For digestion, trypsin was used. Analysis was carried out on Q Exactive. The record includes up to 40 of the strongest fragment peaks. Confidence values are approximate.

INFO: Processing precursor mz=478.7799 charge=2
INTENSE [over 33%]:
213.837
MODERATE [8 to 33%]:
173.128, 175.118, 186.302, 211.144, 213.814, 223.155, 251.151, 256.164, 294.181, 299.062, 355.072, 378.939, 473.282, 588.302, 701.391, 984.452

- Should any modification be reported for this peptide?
  No modifications to list.

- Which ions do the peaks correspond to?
  175.12 [y1], 256.16 [b3], 473.28 [y4], 588.30 [y5], 701.39 [y6]

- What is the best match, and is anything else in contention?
  AALLDQVAR
Probability correct: 0.99

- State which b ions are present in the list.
  b3.

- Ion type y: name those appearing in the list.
  y1, y4, y5 and y6.

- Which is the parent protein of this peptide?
  HTH-type transcriptional regulator Rv0324 (Rv0324, O08446), residues 9 to 17.